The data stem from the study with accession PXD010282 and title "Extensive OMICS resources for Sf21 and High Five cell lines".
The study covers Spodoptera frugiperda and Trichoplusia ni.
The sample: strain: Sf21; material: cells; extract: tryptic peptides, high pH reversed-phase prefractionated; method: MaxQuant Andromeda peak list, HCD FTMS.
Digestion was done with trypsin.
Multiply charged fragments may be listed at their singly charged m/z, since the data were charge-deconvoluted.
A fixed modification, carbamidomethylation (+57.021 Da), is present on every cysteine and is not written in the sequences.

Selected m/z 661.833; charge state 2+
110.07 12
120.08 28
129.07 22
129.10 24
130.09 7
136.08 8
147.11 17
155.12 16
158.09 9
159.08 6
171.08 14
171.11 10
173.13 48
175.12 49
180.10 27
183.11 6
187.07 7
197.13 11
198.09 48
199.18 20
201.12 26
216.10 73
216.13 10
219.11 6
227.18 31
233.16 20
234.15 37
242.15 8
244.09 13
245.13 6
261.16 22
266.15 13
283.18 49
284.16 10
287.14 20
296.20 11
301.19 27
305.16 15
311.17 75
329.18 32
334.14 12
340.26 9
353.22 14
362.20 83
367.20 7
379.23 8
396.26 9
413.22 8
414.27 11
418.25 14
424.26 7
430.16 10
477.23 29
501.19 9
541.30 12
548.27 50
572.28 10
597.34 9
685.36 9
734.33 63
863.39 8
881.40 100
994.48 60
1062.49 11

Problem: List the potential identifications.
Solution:
* GASILFADADGASK: 0.99

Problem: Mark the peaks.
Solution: 147.11 y1, 234.15 y2, 362.20 y4, 477.23 y5, 548.27 y6, 734.33 y8, 881.40 y9, 994.48 y10, 129.07 b2, 216.10 b3, 329.18 b4, 129.10 y1-H2O, 130.09 y1-NH3, 863.39 y9-H2O, 198.09 b3-H2O, 311.17 b4-H2O, 424.26 b5-H2O, 301.19 a4, 159.08 int. AS, 173.13 int. SI-CO, 183.11 int. SI-H2O, 187.07 int. AD, 199.18 int. IL-CO, 201.12 int. SI, 219.11 int. FA, 227.18 int. IL, 233.16 int. LF-CO, 244.09 int. ADG, 261.16 int. LF, 334.14 int. FAD, 120.08 immonium F

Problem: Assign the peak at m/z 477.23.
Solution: The signal at m/z 477.23 is annotated y5: the last 5 residues (DGASK), charge 1+.